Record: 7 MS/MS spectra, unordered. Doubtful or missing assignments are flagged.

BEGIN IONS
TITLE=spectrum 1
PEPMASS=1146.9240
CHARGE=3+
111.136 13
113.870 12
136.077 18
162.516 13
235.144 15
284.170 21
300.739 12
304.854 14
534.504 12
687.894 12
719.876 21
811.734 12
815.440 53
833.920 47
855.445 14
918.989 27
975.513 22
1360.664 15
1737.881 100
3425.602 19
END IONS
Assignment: YVLNAEQIRHDVIDAVLESSELEPYSALHK (very likely)
Cleavages seen: 8 of 29
Observed mass: 3437.750 Da
Fragment assignments:
136.077 → Imm-Y
235.144 → a(2)
284.170 → y(2)
719.876 → b(12)(2+)
815.440 → y(7)
833.920 → b(14)(2+)
918.989 → b(16)(2+)
975.513 → b(17)(2+)
1360.664 → y(12)
1737.881 → b(15)

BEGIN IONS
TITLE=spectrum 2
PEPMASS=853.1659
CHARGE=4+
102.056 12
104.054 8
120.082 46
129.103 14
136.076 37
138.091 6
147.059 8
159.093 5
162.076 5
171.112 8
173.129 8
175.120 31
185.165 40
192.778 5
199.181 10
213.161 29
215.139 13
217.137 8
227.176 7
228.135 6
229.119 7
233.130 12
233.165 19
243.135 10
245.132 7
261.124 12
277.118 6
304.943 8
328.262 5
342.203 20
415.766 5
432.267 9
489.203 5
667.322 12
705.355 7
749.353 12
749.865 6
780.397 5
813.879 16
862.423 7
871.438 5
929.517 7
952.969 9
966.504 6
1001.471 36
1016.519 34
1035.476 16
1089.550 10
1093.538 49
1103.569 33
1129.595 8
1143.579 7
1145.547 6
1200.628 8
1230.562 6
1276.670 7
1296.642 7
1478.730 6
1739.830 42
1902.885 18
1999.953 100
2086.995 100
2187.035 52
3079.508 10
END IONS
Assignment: VLEFFSIDC[+71.0371]VVSPYIEEYTGHLYSDTRR (very likely)
Observed mass: 3408.634 Da
Fragment assignments:
102.056 → Imm-E
120.082 → Imm-F
136.076 → Imm-Y
175.120 → y(1)
185.165 → a(2)
213.161 → b(2)
215.139 → LE-28 internal
229.119 → ID internal
233.130 → PY-28 internal
243.135 → LE internal
261.124 → PY internal
277.118 → EF internal
342.203 → b(3)
432.267 → y(3)
667.322 → y(16)(3+)
705.355 → b(6)-18
749.353 → y(12)(2+)
813.879 → y(13)(2+)
1035.476 → y(17)-17(2+)
1093.538 → y(18)(2+)
1739.830 → y(14)
1902.885 → y(15)
1999.953 → y(16)
2086.995 → y(17)
2187.035 → b(18)-18

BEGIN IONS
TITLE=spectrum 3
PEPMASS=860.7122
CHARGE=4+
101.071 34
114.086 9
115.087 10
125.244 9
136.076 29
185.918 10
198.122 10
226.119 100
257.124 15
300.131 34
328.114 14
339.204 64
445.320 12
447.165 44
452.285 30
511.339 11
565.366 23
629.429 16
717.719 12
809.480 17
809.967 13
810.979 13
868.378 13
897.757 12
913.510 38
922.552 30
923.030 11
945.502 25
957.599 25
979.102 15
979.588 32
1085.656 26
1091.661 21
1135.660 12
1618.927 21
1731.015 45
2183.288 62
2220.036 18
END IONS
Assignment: GNQM[Oxidation]PDDVNALSPQIIIGAQYIQTAGVALGLKK (toss-up); else GNQM[Oxidation]PDDVNALSPQIIIGAQYIQTAGVALGIKK (toss-up)
Mass alone cannot separate the I and L versions.
Observed mass: 3438.820 Da
Fragment assignments, assuming the first:
101.071 → Imm-Q
136.076 → Imm-Y
257.124 → GAQ internal
300.131 → b(3)
328.114 → PDD internal
339.204 → PQI internal
445.320 → y(4)
447.165 → b(4)
452.285 → PQII internal
629.429 → y(6)
809.480 → y(16)(2+)
922.552 → y(18)(2+)
957.599 → y(10)
979.102 → y(19)(2+)
1085.656 → y(11)
1091.661 → y(21)(2+)
1731.015 → y(17)

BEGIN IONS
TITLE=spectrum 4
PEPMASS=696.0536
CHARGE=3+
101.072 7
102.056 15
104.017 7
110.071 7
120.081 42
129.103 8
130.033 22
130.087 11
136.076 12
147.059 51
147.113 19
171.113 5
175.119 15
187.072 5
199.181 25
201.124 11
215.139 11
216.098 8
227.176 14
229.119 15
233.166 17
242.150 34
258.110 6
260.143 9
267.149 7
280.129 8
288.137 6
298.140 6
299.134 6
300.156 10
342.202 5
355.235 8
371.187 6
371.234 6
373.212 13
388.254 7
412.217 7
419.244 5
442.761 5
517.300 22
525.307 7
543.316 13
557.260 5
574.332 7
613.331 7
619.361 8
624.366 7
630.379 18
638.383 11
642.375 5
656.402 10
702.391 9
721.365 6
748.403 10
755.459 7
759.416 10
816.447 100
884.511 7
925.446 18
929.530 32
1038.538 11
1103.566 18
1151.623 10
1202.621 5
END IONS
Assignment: ILSQTIVEVC[+71.0371]LGEIEQIK (very likely)
Observed mass: 2085.139 Da
Fragment assignments:
101.072 → Imm-Q
102.056 → Imm-E
129.103 → y(1)-18
130.087 → y(1)-17
147.113 → y(1)
171.113 → LG internal
187.072 → GE internal
199.181 → a(2)
201.124 → LS internal
215.139 → TI internal
216.098 → SQ internal
227.176 → b(2)
229.119 → VE internal
242.150 → QI internal
258.110 → EQ internal
260.143 → C[+71.0371]L-28 internal
288.137 → C[+71.0371]L internal
300.156 → LGE internal
342.202 → IVE internal
371.234 → y(3)-17
388.254 → y(3)
517.300 → y(4)
525.307 → b(5)-18
543.316 → b(5)
630.379 → y(5)
638.383 → b(6)-18
656.402 → b(6)
755.459 → b(7)
759.416 → y(6)
816.447 → y(7)
884.511 → b(8)
929.530 → y(8)
1103.566 → y(9)

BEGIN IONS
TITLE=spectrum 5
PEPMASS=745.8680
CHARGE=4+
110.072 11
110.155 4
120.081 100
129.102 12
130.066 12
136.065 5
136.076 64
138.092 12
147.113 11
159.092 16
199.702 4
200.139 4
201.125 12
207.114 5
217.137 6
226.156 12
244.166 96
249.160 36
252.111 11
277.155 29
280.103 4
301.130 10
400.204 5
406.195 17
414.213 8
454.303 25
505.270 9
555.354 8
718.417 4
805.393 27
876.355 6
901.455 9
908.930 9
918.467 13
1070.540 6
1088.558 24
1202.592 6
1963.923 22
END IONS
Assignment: YLEVWNLVFSEFNHNPDGTYTPLPK (near certain)
Cleavages seen: 14 of 24
Observed mass: 2979.443 Da
Fragment assignments:
110.072 → Imm-H
120.081 → Imm-F
129.102 → y(1)-18
136.076 → Imm-Y
147.113 → y(1)
159.092 → Imm-W
226.156 → y(2)-18
244.166 → y(2)
249.160 → a(2)
252.111 → NH internal
277.155 → b(2)
301.130 → WN internal
406.195 → b(3)
414.213 → WNL internal
454.303 → y(4)
505.270 → b(4)
555.354 → y(5)
718.417 → y(6)
805.393 → b(6)
901.455 → b(7)-17
908.930 → y(16)(2+)
918.467 → b(7)
1070.540 → y(10)-18
1088.558 → y(10)
1202.592 → y(11)
1963.923 → y(17)

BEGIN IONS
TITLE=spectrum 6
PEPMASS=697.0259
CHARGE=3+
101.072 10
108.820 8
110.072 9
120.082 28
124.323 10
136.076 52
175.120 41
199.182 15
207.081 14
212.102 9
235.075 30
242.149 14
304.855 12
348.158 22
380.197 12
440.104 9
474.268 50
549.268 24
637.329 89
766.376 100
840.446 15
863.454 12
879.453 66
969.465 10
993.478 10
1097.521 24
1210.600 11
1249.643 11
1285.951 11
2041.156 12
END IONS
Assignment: M[Oxidation]SIIEHLEQLLEYGLER (near certain)
Cleavages seen: 10 of 16
Observed mass: 2088.056 Da
Fragment assignments:
101.072 → Imm-Q
110.072 → Imm-H
136.076 → Imm-Y
175.120 → y(1)
207.081 → a(2)
235.075 → b(2)
242.149 → QL internal
348.158 → b(3)
474.268 → y(4)
549.268 → b(9)(2+)
637.329 → y(5)
766.376 → y(6)
879.453 → y(7)
969.465 → b(8)
1097.521 → b(9)
1210.600 → b(10)
1249.643 → y(10)

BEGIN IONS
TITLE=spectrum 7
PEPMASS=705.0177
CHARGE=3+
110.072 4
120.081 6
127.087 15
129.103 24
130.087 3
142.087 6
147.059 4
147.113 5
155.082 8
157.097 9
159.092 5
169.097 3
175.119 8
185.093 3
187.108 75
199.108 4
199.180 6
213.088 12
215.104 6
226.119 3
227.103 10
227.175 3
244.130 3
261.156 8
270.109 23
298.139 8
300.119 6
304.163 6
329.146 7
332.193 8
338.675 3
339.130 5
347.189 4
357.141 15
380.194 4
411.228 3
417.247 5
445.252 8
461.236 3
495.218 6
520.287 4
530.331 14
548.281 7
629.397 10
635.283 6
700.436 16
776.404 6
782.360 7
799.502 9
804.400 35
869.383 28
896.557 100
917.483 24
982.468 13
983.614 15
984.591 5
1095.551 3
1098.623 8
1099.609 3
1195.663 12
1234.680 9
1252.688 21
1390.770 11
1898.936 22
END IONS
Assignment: DVPEALHQQILSFC[+71.0371]EANK (very likely)
Observed mass: 2112.031 Da
Fragment assignments:
110.072 → Imm-H
120.081 → Imm-F
129.103 → y(1)-18
130.087 → y(1)-17
147.113 → y(1)
187.108 → a(2)
215.104 → b(2)
244.130 → y(2)-17
261.156 → y(2)
298.139 → PEA internal
332.193 → y(3)
461.236 → y(4)
548.281 → y(9)(2+)
635.283 → y(5)
869.383 → y(7)
982.468 → y(8)
1095.551 → y(9)
1898.936 → y(16)

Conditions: organism=Bacillus subtilis subsp. subtilis str. 168. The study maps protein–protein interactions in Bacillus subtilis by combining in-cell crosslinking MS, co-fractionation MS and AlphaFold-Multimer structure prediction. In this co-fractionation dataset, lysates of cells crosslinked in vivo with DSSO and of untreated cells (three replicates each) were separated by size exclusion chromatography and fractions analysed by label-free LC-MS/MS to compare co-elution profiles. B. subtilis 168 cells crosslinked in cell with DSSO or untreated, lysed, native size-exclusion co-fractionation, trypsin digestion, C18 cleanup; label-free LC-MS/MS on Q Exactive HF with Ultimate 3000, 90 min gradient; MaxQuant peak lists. The peptides result from digestion with trypsin.